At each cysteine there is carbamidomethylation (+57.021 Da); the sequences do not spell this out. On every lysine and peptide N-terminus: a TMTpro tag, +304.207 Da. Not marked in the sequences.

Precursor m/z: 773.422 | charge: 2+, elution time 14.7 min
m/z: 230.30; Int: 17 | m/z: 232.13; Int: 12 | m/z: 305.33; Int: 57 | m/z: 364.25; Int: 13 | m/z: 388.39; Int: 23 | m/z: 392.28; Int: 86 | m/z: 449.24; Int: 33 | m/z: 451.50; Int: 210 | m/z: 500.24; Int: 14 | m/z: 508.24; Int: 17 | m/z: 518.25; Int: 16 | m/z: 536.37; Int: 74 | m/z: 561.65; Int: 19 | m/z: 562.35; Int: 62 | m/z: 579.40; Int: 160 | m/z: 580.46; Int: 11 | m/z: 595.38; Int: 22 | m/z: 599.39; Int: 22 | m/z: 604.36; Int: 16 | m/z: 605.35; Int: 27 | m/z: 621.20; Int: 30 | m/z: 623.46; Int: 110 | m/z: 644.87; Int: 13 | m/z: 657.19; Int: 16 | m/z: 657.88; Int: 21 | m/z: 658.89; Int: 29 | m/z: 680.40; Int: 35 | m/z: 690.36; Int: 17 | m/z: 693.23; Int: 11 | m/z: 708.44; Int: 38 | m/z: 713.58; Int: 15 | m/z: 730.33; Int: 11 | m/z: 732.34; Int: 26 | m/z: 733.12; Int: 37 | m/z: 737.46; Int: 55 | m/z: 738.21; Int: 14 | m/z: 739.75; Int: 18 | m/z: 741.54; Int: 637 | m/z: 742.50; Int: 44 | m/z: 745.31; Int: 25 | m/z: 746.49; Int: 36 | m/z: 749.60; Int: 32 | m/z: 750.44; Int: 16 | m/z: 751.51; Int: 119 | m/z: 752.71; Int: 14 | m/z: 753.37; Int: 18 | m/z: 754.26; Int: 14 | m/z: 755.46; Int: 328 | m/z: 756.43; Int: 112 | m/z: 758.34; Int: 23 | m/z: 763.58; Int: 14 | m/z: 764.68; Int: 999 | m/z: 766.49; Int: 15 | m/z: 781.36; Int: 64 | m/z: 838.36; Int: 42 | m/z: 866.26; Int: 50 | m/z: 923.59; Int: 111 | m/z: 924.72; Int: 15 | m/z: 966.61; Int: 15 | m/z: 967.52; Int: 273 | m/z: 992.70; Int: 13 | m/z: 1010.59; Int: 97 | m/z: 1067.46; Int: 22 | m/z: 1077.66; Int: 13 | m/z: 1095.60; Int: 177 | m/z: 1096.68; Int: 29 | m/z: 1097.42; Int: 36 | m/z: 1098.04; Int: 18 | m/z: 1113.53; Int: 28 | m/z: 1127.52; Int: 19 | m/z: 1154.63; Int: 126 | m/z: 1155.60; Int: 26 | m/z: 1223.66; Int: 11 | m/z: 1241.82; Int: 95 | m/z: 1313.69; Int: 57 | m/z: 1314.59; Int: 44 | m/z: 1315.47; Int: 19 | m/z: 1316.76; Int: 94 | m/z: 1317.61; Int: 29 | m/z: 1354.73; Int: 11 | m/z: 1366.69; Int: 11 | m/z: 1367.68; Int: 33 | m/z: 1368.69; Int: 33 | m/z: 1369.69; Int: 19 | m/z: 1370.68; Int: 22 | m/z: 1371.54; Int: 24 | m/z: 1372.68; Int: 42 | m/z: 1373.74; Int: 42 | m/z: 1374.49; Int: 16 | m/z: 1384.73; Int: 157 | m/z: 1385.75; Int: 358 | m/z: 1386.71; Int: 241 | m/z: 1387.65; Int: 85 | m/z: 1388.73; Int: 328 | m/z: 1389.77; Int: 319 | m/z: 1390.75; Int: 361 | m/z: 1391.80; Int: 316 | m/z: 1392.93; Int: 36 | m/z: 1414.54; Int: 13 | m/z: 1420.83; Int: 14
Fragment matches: y1 451.50; y2 579.40; y3 708.44; y6 923.59; y7 1010.59; y9 1154.63; b1 392.28; b2 449.24; b3 536.37; b4 623.46; b5 680.40; b6 781.36; b7 838.36; b8 967.52; b9 1095.60; y2-NH3 562.35; b4-H2O 605.35; a4 595.38; parent-H2O^2 764.68; y2 iso1 580.46; y6 iso1 924.72; b9 iso1 1096.68; y9 iso1 1155.60
Likeliest peptide: SGSSGTGEQK, probability 99%
Modifications: only the fixed ones
Matched intensity: 36%
Backbone bonds with an ion: 9 of 9
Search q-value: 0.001
Protein match: Stress-70 protein, mitochondrial (HSPA9, P38646)
Position in protein: 662-671
Protein's organism: Homo sapiens
Observed mass: 1544.829 Da

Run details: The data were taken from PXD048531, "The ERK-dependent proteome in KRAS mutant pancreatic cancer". Organism: Homo sapiens. Conditions of this sample: material: cultured cells; health: pancreatic ductal adenocarcinoma (KRAS mutant); extract: total peptides (global proteome); multiplexed conditions: SCH772984 1 uM vs vehicle (DMSO), 1 h and 24 h; fraction: 15. Proteins were proteolysed with trypsin. Mass spectrometer: Orbitrap Fusion Lumos. Fragmentation method: CID. The fragment scans are low resolution (about ±0.5 m/z).